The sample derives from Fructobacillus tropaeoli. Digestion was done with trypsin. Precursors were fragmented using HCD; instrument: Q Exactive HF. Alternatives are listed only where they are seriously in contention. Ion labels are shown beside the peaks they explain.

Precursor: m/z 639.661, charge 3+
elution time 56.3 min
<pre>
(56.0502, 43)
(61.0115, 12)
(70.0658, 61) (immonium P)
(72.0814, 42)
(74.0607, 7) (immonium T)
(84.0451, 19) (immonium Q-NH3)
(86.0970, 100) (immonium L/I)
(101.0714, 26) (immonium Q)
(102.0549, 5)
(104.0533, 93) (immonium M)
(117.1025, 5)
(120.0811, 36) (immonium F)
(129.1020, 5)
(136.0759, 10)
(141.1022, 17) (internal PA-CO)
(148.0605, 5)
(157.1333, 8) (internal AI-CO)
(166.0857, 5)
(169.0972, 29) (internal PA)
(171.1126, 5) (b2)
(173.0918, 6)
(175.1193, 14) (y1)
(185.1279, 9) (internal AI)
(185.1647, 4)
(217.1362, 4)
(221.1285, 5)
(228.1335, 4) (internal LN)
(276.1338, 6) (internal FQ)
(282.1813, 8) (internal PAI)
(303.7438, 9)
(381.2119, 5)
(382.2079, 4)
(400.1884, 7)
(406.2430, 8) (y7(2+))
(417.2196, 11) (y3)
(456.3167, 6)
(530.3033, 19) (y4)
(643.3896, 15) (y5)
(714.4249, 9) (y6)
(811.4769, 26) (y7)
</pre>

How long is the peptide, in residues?
17 residues long.

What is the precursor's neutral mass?
1915.961 Da, found by subtracting 1.00728 from the m/z and multiplying the difference by 3.

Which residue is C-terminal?
R = arginine.

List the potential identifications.
LGNDQTFQAMPAILNQR
Estimated confidence: high

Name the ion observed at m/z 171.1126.
Ion: b2. m/z: 171.1126. Corresponds to the first 2 residues (LG), charge 1+.

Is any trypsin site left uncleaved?
None.

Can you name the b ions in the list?
b2.

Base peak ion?
Ion: immonium L/I. m/z: 86.0970. Corresponds to the immonium ion of leucine or isoleucine.